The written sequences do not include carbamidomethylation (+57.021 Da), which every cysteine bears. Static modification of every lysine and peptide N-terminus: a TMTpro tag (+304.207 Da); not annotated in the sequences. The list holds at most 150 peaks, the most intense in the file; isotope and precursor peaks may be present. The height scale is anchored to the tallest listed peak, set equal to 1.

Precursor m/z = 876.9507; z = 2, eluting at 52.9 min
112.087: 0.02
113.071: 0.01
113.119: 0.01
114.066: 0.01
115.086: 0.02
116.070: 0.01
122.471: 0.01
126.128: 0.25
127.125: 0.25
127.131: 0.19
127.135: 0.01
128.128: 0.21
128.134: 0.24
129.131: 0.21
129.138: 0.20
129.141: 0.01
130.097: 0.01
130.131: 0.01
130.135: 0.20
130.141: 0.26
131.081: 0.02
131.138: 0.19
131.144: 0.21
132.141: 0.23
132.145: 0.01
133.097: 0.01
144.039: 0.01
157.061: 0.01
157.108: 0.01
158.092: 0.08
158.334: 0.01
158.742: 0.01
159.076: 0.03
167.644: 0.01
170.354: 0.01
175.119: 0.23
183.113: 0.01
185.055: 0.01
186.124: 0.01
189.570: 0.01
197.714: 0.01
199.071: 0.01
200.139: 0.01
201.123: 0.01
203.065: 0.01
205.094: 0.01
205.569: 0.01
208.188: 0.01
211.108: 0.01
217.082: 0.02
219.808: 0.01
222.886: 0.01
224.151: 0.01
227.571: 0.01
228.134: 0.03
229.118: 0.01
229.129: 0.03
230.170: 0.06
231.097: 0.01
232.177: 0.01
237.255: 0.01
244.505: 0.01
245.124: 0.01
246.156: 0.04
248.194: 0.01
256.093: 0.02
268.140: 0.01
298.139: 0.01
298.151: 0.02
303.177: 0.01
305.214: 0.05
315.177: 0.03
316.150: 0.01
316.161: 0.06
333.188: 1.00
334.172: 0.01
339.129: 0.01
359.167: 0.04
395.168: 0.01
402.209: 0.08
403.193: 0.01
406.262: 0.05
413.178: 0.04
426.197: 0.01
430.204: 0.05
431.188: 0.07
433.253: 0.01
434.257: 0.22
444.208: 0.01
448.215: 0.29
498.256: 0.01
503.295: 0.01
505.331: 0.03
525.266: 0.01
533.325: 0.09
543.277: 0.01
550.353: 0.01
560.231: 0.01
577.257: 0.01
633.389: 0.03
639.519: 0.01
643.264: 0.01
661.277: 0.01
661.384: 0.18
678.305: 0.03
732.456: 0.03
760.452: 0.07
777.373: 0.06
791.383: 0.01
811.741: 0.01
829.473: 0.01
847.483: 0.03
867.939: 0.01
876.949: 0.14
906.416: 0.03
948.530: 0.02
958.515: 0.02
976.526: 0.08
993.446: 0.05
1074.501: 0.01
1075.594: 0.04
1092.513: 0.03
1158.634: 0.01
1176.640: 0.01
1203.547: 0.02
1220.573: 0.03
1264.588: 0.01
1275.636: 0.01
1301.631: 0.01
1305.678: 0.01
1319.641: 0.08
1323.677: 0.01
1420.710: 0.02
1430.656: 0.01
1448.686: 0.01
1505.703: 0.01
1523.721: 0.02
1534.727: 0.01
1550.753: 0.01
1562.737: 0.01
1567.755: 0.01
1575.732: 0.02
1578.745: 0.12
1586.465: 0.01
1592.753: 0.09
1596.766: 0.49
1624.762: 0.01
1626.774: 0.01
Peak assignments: Imm-R-17 (112.087); tag reporter (126.128); tag reporter (127.125); tag reporter (127.131); tag reporter (127.135); tag reporter (128.128); tag reporter (128.134); tag reporter (129.131); tag reporter (129.138); tag reporter (129.141); tag reporter (130.131); tag reporter (130.135); tag reporter (130.141); internal SA-28 (131.081); tag reporter (131.138); tag reporter (131.144); tag reporter (132.141); tag reporter (132.145); y1-18 (157.108); y1-17 (158.092); internal SA (159.076); y1 (175.119); internal VT-18 (183.113); internal N(+0.98)S-18 (185.055); internal SE-18 (199.071); internal VQ-28 (200.139); internal VT (201.123); internal N(+0.98)S (203.065); internal EV-18 (211.108); internal SE (217.082); internal VQ (228.134); internal EV (229.118); y2-17 (229.129); internal TE (231.097); y2 (246.156); internal VSE-18 (298.139); whole tag (305.214); y3-18 (315.177); internal VSE (316.150); y3-17 (316.161); y3 (333.188); a1 (406.262); y4-18 (430.204); y4-17 (431.188); b1 (434.257); internal QVSE (444.208); y4 (448.215); a2 (505.331); b2 (533.325); y5-17 (560.231); y5 (577.257); a3 (633.389); y6-17 (661.277); b3 (661.384); y6 (678.305); a4 (732.456); b4 (760.452); y7 (777.373); b5-18 (829.473); b5 (847.483); parent-18^2 (867.939); parent^2 (876.949); y8 (906.416); a6 (948.530); b6-18 (958.515); b6 (976.526); y9 (993.446); y10-18 (1074.501); b7 (1075.594); y10 (1092.513); b8-18 (1158.634); b8 (1176.640); y11-17 (1203.547); y11 (1220.573); y12-18 (1301.631); b9 (1305.678); y12 (1319.641); b10 (1420.710)
Suggested sequence: EVQVSEVTEN(+0.98)SAR
Match probability: 99%
Runners-up: none in contention
Modifications: deamidation on N10; Molecular formula: C66[13C]7H122N18[15N]2O29; Precursor error: +0.4 ppm; Share of listed intensity explained: 81%; Cleavages seen: 12 of 12; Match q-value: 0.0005; Protein: Collagen alpha-3(VI) chain (Col6a3, E9PWQ3); Residues: 3110-3122; Neutral mass: 1751.887 Da

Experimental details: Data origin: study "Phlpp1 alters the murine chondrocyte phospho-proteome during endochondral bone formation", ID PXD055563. The sample was prepared from Mus musculus. Sample conditions: material: chondrocytes; extract: total protein (unenriched); fraction: 07. Proteolysis was carried out with trypsin. Spectra from Orbitrap Fusion Lumos.